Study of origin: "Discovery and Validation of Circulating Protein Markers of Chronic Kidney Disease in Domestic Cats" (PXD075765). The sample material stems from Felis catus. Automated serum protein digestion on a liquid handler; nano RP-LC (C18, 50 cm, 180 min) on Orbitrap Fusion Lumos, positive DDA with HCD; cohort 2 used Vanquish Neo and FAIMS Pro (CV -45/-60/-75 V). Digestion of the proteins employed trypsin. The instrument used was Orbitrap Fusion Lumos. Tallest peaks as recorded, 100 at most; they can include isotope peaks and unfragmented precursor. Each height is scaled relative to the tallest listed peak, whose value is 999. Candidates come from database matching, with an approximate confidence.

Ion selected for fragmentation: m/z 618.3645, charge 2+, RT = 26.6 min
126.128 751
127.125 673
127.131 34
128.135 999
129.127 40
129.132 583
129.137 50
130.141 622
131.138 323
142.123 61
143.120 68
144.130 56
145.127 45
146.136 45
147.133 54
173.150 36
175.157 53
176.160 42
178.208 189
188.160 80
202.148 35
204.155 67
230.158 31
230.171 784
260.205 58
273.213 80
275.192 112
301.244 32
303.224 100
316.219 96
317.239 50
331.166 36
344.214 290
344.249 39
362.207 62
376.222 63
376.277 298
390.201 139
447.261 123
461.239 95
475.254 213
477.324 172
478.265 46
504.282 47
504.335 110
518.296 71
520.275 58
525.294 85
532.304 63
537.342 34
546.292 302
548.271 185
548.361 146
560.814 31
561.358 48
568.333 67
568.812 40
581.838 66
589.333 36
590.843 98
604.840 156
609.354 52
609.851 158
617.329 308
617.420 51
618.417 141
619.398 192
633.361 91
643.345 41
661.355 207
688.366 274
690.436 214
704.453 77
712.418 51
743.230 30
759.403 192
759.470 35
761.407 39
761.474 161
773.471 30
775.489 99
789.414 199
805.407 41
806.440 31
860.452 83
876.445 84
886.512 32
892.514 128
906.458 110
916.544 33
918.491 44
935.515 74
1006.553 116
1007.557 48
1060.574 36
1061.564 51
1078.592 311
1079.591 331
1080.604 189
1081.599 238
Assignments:
- 126.128: reporter ion
- 127.125: reporter ion
- 127.131: reporter ion
- 128.135: reporter ion
- 129.127: reporter ion
- 129.132: reporter ion
- 129.137: reporter ion
- 130.141: reporter ion
- 131.138: reporter ion
- 230.171: intact tag
- 316.219: a1
- 344.214: b1
- 376.277: y1
- 447.261: a2
- 475.254: b2
- 477.324: y2
- 518.296: a3
- 546.292: b3
- 548.361: y3
- 609.354: parent-H2O²⁺
- 609.851: parent-NH3²⁺
- 688.366: b5
- 690.436: y5
- 759.403: b6
- 761.474: y6
- 860.452: b7
- 892.514: y7
Call: [TMT6plex]-NMAAAATK[TMT6plex], 98%
Mods: a TMT 6/10/11-plex tag on the N-terminus and a TMT 6/10/11-plex tag on K8
Calculated monoisotopic mass: 1234.7109 Da
Precursor mass error: +2.8 ppm
Cleavages seen: 6 of 7
Source protein: Albumin domain-containing protein (LOC101095098, A0ABI7XF01)
Location: 456-463
Stretches of unproven order: none